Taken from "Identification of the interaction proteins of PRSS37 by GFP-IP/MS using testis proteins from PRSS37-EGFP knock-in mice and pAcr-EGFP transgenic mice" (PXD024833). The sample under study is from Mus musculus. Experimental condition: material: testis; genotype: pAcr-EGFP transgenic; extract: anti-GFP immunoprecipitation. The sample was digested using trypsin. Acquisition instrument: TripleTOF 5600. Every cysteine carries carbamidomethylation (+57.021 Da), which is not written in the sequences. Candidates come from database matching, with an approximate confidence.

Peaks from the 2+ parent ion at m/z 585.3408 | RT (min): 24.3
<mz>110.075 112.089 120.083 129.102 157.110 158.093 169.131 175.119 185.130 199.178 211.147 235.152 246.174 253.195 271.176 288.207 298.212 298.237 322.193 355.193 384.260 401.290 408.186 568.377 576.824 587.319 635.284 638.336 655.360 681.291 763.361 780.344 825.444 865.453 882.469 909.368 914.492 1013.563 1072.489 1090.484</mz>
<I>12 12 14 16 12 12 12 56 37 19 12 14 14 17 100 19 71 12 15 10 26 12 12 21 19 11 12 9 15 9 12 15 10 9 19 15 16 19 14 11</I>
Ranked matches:
1. RVAEAQLGGLR - 99%
Chemical formula: C49H88N18O15
Calculated mass: 1168.6677 Da
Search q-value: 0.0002
Source protein: Rootletin (Crocc, Q8CJ40)
Measured neutral mass: 1168.667 Da
Order not fixed by the main ion series: A3-A5, L7-G8
Labelled peaks:
* 175.119 = y1+ +R
* 288.207 = y2+ +L
* 322.193 = y6++
* 914.492 = y9+ +AEA
* 1013.563 = y10+ +V
* 655.360 = b6+
* 825.444 = b8+ +LG
* 882.469 = b9+ +G
* 158.093 = y1-NH3+
* 271.176 = y2-NH3+
* 638.336 = b6-NH3+
* 865.453 = b9-NH3+
* 576.824 = p-NH3++